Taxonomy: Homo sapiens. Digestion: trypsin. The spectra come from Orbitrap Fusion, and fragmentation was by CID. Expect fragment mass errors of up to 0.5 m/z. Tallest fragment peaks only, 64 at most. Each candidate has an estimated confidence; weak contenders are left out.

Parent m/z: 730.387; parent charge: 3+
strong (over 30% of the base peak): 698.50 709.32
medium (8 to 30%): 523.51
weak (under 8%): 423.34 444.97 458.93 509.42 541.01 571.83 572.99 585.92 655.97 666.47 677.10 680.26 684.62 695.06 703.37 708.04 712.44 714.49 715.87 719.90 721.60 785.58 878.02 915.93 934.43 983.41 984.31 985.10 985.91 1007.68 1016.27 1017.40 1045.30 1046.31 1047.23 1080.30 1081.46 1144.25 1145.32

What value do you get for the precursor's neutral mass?
From (m/z − 1.00728) × 3 we get 2188.139 Da.

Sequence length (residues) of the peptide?
Residues: 15.

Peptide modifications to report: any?
Yes (a TMT 6/10/11-plex tag on the N-terminus, a TMT 6/10/11-plex tag on K3 and oxidation on M14).

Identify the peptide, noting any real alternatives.
(+229.16)-EEK(+229.16)AEPPQAMNALM(+15.99)R
Match probability: 95%
Next best: n/a

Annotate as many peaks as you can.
{"b(4)(2+)": 458.93, "b(5)(2+)": 523.51, "b(6)(2+)": 571.83, "y(10)(2+)": 572.99, "b(8)(2+)": 684.62, "b(12)(2+)": 878.02}

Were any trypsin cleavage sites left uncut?
1 missed, following K3.

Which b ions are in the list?
b4, b5, b6, b8 and b12.

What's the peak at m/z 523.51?
mz=523.51; ion=b(5)(2+); description=the first 5 residues (EEKAE), charge 2+

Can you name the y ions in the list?
y10.